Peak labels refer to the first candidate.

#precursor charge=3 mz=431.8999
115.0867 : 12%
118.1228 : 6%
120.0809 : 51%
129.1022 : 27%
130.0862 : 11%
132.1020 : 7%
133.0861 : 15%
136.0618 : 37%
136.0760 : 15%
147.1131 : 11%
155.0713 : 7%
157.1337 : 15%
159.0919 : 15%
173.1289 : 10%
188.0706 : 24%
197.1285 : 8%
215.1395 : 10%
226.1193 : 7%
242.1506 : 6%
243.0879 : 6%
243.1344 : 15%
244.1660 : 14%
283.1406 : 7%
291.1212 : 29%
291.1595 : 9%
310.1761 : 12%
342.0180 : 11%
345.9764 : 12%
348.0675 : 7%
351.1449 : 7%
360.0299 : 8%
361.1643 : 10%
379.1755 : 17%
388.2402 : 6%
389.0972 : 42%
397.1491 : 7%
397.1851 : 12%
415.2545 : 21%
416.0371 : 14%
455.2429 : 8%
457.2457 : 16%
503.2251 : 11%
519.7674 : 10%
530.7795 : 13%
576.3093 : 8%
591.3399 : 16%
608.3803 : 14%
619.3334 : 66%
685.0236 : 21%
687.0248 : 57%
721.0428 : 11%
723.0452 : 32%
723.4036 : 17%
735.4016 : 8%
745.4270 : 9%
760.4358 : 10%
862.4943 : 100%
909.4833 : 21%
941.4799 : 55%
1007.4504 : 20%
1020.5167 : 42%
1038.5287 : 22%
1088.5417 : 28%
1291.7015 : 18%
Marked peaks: 147.1131 y1 | 310.1761 y2 | 608.3803 y5 | 723.4036 y6 | 909.4833 y7 | 455.2429 y7^2 | 1038.5287 y8 | 519.7674 y8^2 | 576.3093 y9^2 | 129.1022 y1-18 | 130.0862 y1-17 | 1020.5167 y8-18 | 115.0867 a2 | 136.0760 immonium Y | 159.0919 immonium W
Suggested sequence: AAIEWDGKIYK
How sure: 99%
Chemical formula: C61H92N14O17
Theoretical neutral mass: 1292.6765 Da
Backbone bonds with an ion: 7 of 10
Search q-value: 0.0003
Protein's organism: Homo sapiens
Precursor neutral mass: 1292.678 Da

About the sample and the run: The specimen is from Homo sapiens. Recorded for this sample: material: primary tumor tissue (colon); clinical group: gastrointestinal stromal tumor; extract: HLA class I peptides (W6/32 immunoprecipitation). The peptides were analyzed without enzymatic digestion. The mass spectrometer was Orbitrap Ascend.